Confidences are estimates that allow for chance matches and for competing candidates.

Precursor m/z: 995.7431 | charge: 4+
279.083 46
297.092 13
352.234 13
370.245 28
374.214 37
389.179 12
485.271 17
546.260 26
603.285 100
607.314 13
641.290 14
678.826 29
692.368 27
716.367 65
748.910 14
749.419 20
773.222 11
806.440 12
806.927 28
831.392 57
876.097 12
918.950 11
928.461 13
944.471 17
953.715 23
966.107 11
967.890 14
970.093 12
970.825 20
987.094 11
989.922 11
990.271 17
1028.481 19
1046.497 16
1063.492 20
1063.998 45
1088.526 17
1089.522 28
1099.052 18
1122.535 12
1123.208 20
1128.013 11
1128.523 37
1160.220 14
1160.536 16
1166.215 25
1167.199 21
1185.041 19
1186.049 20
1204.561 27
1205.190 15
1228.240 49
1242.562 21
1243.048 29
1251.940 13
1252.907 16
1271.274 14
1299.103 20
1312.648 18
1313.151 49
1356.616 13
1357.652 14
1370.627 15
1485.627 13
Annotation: 603.285 [y7], 716.367 [y8], 831.392 [y9], 1313.151 [b25²⁺ M+1], 1063.998 [y23²⁺ M+1], 374.214 [y4], 678.826 [y15²⁺], 370.245 [b4], 692.368 [b13²⁺], 546.260 [y6], 1242.562 [y26²⁺], 1063.492 [y23²⁺], 1299.103 [y27²⁺], 1185.041 [y25²⁺], 1312.648 [b25²⁺], 1088.526 [y12], 485.271 [b5], 944.471 [y10], 748.910 [b14²⁺], 352.234 [b4-H2O], 806.440 [b15²⁺], 918.950 [b17-H2O²⁺], 1128.013 [y24²⁺]
Suggested sequence: GLKADLMDRLQAALDNEAGGRPAMEPGNGSLDLGGDAAGR
Posterior probability: 90%
PTMs: none; Error: +3.9 ppm; Intensity explained: 47%; Backbone bonds with an ion: 15 of 39; Protein: Heterogeneous nuclear ribonucleoprotein U (Hnrnpu, Q8VEK3); Taxon: Mus musculus; Order not shown by the fragments: G1-A4, L6-A13, A18-E25, P26-N28, G29-S30, G35-D36, A37-R40

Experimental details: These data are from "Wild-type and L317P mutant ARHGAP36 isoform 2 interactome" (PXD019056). The sample was obtained from Mus musculus. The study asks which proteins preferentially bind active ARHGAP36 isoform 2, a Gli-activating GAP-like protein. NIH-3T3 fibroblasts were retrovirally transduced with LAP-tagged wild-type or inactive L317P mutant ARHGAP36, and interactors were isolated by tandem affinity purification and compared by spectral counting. Digest: trypsin.